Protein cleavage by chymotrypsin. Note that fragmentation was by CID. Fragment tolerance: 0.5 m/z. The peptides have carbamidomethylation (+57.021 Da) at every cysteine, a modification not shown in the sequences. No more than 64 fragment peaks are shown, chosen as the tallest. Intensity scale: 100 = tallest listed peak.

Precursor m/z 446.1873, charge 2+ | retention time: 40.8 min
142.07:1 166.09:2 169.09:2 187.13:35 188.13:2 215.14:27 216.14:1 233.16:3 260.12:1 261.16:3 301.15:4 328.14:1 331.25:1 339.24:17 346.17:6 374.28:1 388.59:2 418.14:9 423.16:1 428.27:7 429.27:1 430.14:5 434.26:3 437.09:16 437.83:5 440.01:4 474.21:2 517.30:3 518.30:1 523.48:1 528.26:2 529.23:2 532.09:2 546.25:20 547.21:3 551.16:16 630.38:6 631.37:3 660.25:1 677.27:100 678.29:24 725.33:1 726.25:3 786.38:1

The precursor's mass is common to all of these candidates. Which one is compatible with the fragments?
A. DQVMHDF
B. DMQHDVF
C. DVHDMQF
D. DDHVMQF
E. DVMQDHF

DVMQDHF, option E. A count of matched b and y ions gives 5 for A, 4 for B, 6 for C, 4 for D and 10 for E.

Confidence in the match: confident
Identified fragments: y(1) at 166.09, y(3) at 418.14, y(4) at 546.25, y(5) at 677.27, y(5)²⁺ at 339.24, y(6)²⁺ at 388.59, b(2) at 215.14, b(3) at 346.17, b(4) at 474.21, b(6) at 726.25, y(4)-H2O at 528.26, a(2) at 187.13, precursor-H2O²⁺ at 437.09, y(4) iso1 at 547.21, y(5) iso1 at 678.29